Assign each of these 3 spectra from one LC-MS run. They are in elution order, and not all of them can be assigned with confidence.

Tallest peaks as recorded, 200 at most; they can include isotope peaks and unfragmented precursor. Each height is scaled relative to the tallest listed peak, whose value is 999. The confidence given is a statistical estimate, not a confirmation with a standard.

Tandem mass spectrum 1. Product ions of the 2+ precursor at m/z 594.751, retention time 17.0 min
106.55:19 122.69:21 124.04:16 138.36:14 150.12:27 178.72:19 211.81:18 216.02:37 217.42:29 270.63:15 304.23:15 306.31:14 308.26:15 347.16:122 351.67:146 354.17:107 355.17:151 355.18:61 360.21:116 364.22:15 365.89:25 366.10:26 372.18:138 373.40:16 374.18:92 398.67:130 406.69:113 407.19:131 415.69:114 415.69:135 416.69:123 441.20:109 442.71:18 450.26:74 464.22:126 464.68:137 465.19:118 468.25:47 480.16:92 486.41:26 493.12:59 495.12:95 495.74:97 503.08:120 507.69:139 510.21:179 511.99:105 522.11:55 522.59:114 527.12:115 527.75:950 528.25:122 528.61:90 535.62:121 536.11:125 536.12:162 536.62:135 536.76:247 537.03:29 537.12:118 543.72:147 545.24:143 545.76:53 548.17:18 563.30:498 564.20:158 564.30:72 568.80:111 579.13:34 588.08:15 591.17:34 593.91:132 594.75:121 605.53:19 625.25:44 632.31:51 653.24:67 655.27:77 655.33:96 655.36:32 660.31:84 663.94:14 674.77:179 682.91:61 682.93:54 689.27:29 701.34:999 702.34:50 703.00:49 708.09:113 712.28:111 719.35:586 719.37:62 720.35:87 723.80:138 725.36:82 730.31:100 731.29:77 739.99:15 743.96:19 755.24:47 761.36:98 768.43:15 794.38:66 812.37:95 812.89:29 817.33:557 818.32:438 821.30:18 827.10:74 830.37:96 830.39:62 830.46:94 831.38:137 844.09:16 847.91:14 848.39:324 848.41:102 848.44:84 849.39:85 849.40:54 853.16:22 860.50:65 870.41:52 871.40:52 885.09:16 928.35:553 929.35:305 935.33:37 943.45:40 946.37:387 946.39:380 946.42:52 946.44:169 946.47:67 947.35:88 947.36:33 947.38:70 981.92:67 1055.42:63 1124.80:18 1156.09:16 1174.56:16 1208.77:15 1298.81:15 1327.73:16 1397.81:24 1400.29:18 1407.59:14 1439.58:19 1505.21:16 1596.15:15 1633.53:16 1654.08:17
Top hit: EIESS(+79.97)PQYR
Confidence: 95%
Formula: C47H74N13O21P; Bonds covered: 3 of 8; From protein: Ataxin-2-like protein (ATXN2L, Q8WWM7); Neutral mass: 1187.487 Da
Peak assignments: b3-H2O+ 354.17; b3+ 372.18; b4-H2O+ 441.20; y7-H2O++ 464.68; p-H3PO4++ 545.76; y4+ 563.30; y4+ M+1 564.30; p++ 594.75; y5-H3PO4+ 632.31; y5-H2O+ 712.28; y6-H3PO4+ 719.35; y6-H3PO4+ M+1 720.35; y6+ 817.33; y6+ M+1 818.32; y7-H3PO4+ 848.39; y7-H3PO4+ M+1 849.39; y7-H2O+ 928.35; y7-H2O+ M+1 929.35; y7+ 946.37

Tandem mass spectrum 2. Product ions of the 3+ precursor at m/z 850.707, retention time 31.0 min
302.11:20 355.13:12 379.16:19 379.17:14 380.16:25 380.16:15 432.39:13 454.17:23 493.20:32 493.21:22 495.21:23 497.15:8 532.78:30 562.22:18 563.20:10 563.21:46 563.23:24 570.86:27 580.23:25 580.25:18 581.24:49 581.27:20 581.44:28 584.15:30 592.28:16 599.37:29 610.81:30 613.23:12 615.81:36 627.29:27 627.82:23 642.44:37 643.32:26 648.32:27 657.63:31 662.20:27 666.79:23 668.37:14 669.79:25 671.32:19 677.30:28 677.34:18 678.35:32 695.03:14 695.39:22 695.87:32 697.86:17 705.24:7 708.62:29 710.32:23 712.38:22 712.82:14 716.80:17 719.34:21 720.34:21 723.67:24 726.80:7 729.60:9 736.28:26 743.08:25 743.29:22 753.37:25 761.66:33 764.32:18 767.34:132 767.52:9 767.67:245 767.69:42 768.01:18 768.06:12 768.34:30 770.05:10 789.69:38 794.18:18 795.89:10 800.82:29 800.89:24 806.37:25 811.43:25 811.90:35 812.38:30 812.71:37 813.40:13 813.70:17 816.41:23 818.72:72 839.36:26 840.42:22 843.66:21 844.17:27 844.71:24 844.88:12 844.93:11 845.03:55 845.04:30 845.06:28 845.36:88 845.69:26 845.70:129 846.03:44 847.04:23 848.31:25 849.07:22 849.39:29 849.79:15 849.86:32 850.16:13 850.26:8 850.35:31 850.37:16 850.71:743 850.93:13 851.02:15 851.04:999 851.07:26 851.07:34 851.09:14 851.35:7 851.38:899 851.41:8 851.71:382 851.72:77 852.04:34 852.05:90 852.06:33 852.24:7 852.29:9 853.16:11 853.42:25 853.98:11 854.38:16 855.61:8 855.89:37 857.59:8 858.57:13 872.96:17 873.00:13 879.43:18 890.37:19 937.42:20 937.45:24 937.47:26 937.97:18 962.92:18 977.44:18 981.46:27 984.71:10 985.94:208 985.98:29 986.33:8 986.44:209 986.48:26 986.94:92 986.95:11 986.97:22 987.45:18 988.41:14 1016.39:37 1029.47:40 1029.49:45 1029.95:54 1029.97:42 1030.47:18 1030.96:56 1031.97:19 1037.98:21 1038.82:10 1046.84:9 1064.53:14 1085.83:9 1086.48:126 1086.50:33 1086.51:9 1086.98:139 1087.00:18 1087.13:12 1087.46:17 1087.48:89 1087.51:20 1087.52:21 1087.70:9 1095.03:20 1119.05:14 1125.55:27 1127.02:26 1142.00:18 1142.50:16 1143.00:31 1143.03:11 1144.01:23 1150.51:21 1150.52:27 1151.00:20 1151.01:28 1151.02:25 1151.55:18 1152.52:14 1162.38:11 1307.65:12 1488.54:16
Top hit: SYQNSPSSDDGIRPLPEY(+79.97)STEK
Confidence: 85%
Formula: C105H161N28O44P; Bonds covered: 6 of 21; From protein: Mediator of RNA polymerase II transcription subunit 1 (MED1, Q15648); Neutral mass: 2549.099 Da
Peak assignments: b3+ 379.16; b4+ 493.21; b5-H2O+ 562.22; b5-NH3+ 563.21; b5+ 580.23; b7+ 764.32; y20+++ 767.34; y20+++ M+1 767.67; y20+++ M+2 768.01; y20+++ M+3 768.34; p-H2O+++ 844.71; p-NH3+++ 845.03; p-NH3+++ M+1 845.36; p-NH3+++ M+2 845.70; p+++ 850.71; p+++ M+1 851.04; y16++ 937.42; y17-NH3++ 977.44; y17++ 985.94; y17++ M+1 986.44; y17++ M+2 986.94; y17++ M+3 987.45; y18++ 1029.47; y18++ M+1 1029.97; y18++ M+2 1030.47; y19++ 1086.48; y19++ M+1 1086.98; y20-NH3++ 1142.00; y20-NH3++ M+1 1142.50; y20-NH3++ M+2 1143.00; y20++ 1150.51; y20++ M+1 1151.01

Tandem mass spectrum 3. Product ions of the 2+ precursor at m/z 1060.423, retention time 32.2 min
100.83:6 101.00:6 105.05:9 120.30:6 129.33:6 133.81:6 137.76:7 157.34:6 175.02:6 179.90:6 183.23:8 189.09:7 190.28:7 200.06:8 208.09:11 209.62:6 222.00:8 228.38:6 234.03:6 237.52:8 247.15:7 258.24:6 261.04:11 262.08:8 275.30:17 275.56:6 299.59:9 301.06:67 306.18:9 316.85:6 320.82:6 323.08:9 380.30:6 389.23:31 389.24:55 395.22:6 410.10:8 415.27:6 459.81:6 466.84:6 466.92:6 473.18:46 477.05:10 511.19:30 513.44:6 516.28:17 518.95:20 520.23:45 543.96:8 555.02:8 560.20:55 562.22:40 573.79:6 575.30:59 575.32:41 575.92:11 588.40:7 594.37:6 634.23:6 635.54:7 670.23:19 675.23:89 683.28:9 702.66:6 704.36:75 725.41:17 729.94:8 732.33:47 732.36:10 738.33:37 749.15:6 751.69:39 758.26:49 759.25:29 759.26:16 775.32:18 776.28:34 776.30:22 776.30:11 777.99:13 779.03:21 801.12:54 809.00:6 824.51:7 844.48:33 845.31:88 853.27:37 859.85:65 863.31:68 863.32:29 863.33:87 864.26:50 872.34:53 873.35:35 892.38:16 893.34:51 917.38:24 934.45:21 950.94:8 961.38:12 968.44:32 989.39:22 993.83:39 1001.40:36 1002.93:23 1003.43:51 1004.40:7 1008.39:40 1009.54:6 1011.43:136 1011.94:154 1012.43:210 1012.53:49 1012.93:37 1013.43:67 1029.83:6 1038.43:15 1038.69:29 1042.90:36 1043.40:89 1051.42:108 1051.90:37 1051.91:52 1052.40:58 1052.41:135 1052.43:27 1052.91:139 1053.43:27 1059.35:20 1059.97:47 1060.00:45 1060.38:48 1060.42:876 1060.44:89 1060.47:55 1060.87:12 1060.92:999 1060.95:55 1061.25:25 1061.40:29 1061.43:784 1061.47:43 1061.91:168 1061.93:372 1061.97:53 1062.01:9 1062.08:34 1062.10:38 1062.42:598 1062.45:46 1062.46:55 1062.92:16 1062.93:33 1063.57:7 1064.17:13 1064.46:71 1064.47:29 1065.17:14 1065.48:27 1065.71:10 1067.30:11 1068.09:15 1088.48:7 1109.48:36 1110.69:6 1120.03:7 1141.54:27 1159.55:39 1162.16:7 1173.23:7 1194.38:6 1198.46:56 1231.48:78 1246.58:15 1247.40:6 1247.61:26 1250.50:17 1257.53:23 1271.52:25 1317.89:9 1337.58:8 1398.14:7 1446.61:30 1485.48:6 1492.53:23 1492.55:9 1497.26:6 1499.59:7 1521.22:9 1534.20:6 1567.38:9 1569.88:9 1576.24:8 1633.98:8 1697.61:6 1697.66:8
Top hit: DSGNWDTSGSELS(+79.97)EGELEK
Confidence: 75%
Next best: DSGNWDTSGS(+79.97)ELSEGELEK (prob. 15%)
Too few site-determining ions to place the modification firmly.
From protein: Pre-mRNA-processing factor 40 homolog A (PRPF40A, O75400); Neutral mass: 2118.831 Da
Peak assignments (first sequence): y3+ 389.24; int. GNWD 473.18; b5+ 560.20; y5+ 575.30; b6+ 675.23; y6+ 704.36; b7-H2O+ 758.26; b7-NH3+ 759.25; b7-H2O+ M+1 759.26; b7+ 776.28; b8-H2O+ 845.31; b8+ 863.32; p-H3PO4++ 1011.43; p-H2O++ 1051.42; p-NH3++ 1051.90; p-H2O++ M+1 1051.91; p-NH3++ M+1 1052.40; p-NH3++ M+2 1052.91; p++ 1060.42; y11-H3PO4+ 1159.55; b12-H2O+ 1231.48; y12-H3PO4+ 1246.58; y11+ 1257.53

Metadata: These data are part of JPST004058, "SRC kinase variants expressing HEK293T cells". Organism: Homo sapiens. HEK293T cells expressing GFP-fused SRC kinase domain variants were compared with GFP-only control cells. Phosphopeptides were enriched and analysed by phosphoproteomics to study the effects of the variants. Sample details: strain: HEK293T; material: cell lysate; extract: TiO2 phosphopeptide enrichment. The protein sample was treated with trypsin for digestion.